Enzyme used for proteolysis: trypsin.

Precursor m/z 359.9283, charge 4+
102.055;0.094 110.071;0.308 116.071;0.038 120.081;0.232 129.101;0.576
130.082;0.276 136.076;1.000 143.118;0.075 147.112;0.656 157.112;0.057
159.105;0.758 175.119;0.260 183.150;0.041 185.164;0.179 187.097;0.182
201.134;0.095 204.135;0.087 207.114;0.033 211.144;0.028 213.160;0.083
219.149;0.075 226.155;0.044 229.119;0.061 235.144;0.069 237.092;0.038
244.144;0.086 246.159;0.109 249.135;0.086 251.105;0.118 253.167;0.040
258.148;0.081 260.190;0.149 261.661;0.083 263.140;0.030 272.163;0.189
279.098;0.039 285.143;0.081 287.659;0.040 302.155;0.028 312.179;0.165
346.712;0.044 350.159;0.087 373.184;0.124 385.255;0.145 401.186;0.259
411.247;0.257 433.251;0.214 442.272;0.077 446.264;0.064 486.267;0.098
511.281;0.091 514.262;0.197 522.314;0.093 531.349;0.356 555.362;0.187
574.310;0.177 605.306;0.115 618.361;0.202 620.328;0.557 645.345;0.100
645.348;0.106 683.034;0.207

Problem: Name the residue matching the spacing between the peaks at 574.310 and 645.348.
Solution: Gap 71.038: alanine (A), residue mass 71.037.

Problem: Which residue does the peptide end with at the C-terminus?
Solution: It is arginine (R).

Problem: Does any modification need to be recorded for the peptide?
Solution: Negative.

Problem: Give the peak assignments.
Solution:
y1 +R: 175.119
y2 +H: 312.179
y3 +V: 411.247
y4 +Y: 574.310
y4++: 287.659
y5 +A: 645.348
b4: 514.262
a3: 373.184
a4: 486.267
imm(E): 102.055
imm(H): 110.071
imm(Y): 136.076

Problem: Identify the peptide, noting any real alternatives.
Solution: DRELYDAYVHR (confidence 99%)

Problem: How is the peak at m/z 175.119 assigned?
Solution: The ion at m/z 175.119 is y1, corresponding to the last residue (R), charge 1+.

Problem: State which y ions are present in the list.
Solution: y1, y2, y3, y4 and y5.

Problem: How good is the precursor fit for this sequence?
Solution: The theoretical value, m/z 359.9284, yields a relative error of -0.2 ppm.

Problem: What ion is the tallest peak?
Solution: The ion imm(Y) gives the peak at m/z 136.076; it corresponds to the immonium ion of tyrosine.